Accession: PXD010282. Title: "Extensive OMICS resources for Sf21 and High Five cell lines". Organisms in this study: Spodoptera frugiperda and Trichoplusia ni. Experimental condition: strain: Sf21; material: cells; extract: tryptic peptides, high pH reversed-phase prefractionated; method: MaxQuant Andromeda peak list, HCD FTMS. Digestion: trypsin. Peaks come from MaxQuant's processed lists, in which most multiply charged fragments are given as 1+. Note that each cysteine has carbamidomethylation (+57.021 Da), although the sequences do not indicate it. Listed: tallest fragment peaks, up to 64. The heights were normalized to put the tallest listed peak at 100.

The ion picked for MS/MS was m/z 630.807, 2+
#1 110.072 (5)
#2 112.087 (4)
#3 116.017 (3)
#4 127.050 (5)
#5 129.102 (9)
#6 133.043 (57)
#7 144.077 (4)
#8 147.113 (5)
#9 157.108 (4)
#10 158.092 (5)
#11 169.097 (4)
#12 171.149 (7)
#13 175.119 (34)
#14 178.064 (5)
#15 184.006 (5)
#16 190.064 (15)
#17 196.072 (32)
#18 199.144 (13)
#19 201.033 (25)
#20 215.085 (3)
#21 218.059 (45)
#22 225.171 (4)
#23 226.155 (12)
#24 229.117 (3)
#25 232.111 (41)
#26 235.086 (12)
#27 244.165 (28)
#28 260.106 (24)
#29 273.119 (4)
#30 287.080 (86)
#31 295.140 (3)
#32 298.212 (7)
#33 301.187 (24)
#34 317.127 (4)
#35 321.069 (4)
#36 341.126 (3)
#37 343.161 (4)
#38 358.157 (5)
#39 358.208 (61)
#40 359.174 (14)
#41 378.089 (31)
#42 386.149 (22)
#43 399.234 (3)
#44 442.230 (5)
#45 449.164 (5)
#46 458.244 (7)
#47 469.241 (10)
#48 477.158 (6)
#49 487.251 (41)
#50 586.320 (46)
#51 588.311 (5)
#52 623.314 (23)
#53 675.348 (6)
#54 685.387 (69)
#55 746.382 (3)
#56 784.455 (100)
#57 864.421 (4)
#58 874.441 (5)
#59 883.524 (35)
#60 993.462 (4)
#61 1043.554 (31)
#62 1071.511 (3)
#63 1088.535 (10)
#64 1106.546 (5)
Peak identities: 147.113 is y1 | 244.165 is y2 | 301.187 is y3 | 358.208 is y4 | 487.251 is y5 | 586.320 is y6 | 685.387 is y7 | 784.455 is y8 | 883.524 is y9 | 1043.554 is y10 | 218.059 is b2 | 378.089 is b3 | 477.158 is b4 | 129.102 is y1-H2O | 226.155 is y2-H2O | 469.241 is y5-H2O | 190.064 is a2 | 449.164 is a4 | 171.149 is internal-VV-CO | 199.144 is internal-VV | 229.117 is internal-VE | 232.111 is internal-CV-CO | 260.106 is internal-CV | 298.212 is internal-VVV | 321.069 is internal-CC | 343.161 is internal-VEGG | 359.174 is internal-CVV | 458.244 is internal-CVVV | 133.043 is imm. C(cam)
Peptide matches:
- GCCVVVVEGGPK (0.99)
Modifications: only the fixed ones | Molecular formula: C52H89N15O17S2 | Intensity explained: 68% | Cleavages seen: 10 of 11 | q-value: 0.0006 | Measured neutral mass: 1259.599 Da